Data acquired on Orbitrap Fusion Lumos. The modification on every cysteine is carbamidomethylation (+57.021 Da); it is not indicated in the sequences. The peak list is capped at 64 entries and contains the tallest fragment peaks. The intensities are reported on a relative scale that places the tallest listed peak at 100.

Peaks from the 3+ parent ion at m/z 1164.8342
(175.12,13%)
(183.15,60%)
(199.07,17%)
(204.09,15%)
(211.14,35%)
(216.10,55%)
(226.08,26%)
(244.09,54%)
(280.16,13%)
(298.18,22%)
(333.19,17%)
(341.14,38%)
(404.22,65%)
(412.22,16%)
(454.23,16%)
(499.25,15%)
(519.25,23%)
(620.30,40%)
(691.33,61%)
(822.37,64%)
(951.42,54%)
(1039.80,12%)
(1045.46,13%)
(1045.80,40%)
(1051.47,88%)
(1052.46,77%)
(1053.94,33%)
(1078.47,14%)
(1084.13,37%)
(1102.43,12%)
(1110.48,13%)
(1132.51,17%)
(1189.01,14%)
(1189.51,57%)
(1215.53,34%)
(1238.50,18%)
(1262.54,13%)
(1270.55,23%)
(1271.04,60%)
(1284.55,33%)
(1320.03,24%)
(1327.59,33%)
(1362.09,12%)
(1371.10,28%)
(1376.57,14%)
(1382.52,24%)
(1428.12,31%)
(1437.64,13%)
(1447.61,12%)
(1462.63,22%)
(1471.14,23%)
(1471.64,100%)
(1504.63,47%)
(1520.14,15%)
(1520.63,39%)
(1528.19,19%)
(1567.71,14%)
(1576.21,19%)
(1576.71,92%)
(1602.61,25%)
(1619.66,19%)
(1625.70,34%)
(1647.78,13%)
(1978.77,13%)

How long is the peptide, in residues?
Its length is 31 residues.

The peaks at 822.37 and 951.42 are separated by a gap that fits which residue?
A gap of 129.05 fits glutamate (E), residue mass 129.04.

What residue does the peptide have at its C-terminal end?
Arginine, i.e. R.

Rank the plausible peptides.
1) NEPISNSLYSAIKDNEDGYS(+79.97)YTEMATDASAR - almost certain

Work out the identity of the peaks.
175.12 = y1 | 183.15 = int(PI-28) | 211.14 = int(PI) | 216.10 = a2 | 226.08 = b2-18 | 244.09 = b2 | 280.16 = int(PIS-18) | 298.18 = int(PIS) | 333.19 = y3 | 341.14 = b3 | 404.22 = y4 | 412.22 = int(PISN) | 454.23 = b4 | 499.25 = int(PISNS) | 519.25 = y5 | 620.30 = y6 | 691.33 = y7 | 822.37 = y8 | 951.42 = y9 | 1052.46 = y10 | 1102.43 = y19^2+ | 1189.01 = y22-98^2+ | 1215.53 = y11 | 1270.55 = y23-98^2+ | 1271.04 = y23-98^2+ M+1 | 1284.55 = y12-98 | 1382.52 = y12 | 1447.61 = y13-98 | 1471.14 = y27-98^2+ | 1504.63 = y14-98 | 1520.14 = y27^2+ | 1520.63 = y27^2+ M+1 | 1576.21 = y29-98^2+ | 1602.61 = y14 | 1619.66 = y15-98